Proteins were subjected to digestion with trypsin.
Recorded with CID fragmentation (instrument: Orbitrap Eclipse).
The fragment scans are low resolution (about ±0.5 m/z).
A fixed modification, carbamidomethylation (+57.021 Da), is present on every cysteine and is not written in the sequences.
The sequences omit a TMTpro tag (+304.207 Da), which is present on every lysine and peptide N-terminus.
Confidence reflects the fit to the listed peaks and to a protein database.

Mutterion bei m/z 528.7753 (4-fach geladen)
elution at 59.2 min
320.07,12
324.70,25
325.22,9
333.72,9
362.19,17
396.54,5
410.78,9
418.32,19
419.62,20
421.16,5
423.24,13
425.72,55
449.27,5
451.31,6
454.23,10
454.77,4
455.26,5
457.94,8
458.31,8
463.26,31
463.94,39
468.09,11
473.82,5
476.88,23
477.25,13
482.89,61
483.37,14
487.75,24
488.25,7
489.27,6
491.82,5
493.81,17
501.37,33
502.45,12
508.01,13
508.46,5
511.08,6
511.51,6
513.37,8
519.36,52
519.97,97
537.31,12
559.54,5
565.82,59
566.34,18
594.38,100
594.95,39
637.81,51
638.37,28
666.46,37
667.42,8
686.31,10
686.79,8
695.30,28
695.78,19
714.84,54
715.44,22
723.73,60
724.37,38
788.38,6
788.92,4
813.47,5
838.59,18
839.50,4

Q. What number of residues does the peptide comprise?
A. 17 residues.

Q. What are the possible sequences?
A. LTFGDSGGVEIHHGPER, firm

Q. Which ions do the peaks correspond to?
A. 458.31 is y4, 487.75 is y8^2, 537.31 is y9^2, 594.38 is y11^2, 637.81 is y12^2, 425.72 is y12^3, 695.30 is y13^2, 723.73 is y14^2, 418.32 is b1, 519.36 is b2, 666.46 is b3, 838.59 is b5, 501.37 is b2-H2O, 565.82 is y10^2 or y16^3, 502.45 is b2-H2O+i, 667.42 is b3+i, 839.50 is b5+i

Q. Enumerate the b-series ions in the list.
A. b1, b2, b3 and b5.